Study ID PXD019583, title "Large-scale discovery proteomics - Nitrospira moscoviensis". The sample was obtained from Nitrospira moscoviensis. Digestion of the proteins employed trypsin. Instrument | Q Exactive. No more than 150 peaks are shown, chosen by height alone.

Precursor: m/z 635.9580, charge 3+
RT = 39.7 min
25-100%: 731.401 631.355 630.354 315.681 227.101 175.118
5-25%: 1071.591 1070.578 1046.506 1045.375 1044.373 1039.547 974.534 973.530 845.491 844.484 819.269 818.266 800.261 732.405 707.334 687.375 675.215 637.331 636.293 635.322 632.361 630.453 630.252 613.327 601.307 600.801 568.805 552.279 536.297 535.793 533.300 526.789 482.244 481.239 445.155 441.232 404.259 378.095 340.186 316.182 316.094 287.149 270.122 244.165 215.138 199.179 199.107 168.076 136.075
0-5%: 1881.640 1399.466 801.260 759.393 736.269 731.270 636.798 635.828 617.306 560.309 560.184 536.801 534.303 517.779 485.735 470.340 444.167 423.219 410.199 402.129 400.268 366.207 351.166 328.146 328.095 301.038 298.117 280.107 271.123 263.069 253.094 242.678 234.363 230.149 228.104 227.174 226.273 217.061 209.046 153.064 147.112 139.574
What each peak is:
630.354 → y5
227.101 → int(PE)
731.401 → y6
175.118 → y1
315.681 → y5++
631.355 → y5 isotope
844.484 → y7
1070.578 → y9
535.793 → y9++
199.107 → int(TP)
818.266 → b7-H2O
404.259 → y3
732.405 → y6 isotope
845.491 → y7 isotope
536.297 → y9++ isotope
973.530 → y8
340.186 → int(PEL)
445.155 → b3-NH3
1071.591 → y9 isotope
819.269 → b7-H2O isotope
316.182 → y5++ isotope
287.149 → a2
1044.373 → b9-H2O
632.361 → y5 2nd isotope
1045.375 → b9-H2O isotope
974.534 → y8 isotope
378.095 → int(M(ox)DD)
613.327 → y5-NH3
526.789 → y9-H2O++
215.138 → int(LT)
441.232 → int(PELT)
533.300 → y4
560.184 → b4-NH3
366.207 → y6++
298.117 → b2-NH3
263.069 → int(M(ox)D)
536.801 → y9++ 2nd isotope
444.167 → b3-H2O
228.104 → int(PE) isotope
230.149 → int(TK)
Putative peptide: QWM(ox)DDGSPELTPETKR
Probability correct: 99%
Monoisotopic mass: 1904.8574 Da
Intensity explained: 64%
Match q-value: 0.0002
Order not shown by the fragments: Q1-S7, T14-K15